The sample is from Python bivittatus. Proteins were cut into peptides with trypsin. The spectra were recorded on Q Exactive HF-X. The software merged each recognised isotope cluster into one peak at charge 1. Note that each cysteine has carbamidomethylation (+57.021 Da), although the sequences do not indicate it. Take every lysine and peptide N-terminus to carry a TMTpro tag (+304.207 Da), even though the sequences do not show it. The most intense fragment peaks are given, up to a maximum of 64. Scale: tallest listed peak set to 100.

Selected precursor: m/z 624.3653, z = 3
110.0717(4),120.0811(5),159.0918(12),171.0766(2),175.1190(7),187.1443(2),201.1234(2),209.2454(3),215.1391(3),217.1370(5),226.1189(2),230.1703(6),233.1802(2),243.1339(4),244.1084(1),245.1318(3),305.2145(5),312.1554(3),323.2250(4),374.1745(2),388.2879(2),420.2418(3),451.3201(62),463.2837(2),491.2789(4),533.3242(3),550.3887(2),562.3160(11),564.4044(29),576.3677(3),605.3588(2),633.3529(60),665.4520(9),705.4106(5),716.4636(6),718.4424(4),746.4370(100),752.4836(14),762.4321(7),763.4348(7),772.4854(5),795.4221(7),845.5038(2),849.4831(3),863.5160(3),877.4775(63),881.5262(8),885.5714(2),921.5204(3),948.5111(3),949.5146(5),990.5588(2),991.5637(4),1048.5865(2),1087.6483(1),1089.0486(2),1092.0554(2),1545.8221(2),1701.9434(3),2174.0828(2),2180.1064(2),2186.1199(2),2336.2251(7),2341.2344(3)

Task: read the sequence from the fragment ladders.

Precursor neutral mass is 1870.074 Da (m/z 624.3653, charge state 3+).

The y ladder begins at 19.018 (water plus a proton) and is read from the C-terminus:
y1 451.3201: +432.3023 = K(+304.21)
y2 564.4044: +113.0843 = L/I
y3 665.4520: +101.0476 = T
y4 752.4836: +87.0316 = S
y5 881.5262: +129.0426 = E
The whole peptide (MH+) lies 989.56 above the last y ion, matching an unresolved gap

The b ladder begins at 1.007 (a proton) and is read from the N-terminus:
b ion 491.2789: +490.2716 = a gap that fits W, or A + D, or E + G, after taking off the terminal +304.21 (order open)
b ion 562.3160: +71.0371 = A
b ion 633.3529: +71.0369 = A
b ion 746.4370: +113.0841 = L/I
b ion 877.4775: +131.0405 = M
b ion 990.5588: +113.0813 = L/I

Sequence with mass gaps: [490.2716]AALMLESTLK. I and L are not distinguished.

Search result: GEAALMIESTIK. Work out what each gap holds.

[+304.2071]-GE weighs 490.271, for the gap of 490.2716.
Whole peptide: calculated 1870.073 Da, measured 1870.074.

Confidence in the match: 0.99
Annotated peaks: internal TI-CO at 187.1443; internal TI at 215.1391; internal LM-CO at 217.1370; internal IE at 243.1339; internal LM at 245.1318; tag ion at 305.2145; internal MIE at 374.1745; y1 at 451.3201; a2 at 463.2837; b2 at 491.2789; b3 at 562.3160; y2 at 564.4044; a4 at 605.3588; b4 at 633.3529; y3 at 665.4520; a5 at 718.4424; b5 at 746.4370; y4 at 752.4836; a6 at 849.4831; y5-H2O at 863.5160; b6 at 877.4775; y5 at 881.5262; b7 at 990.5588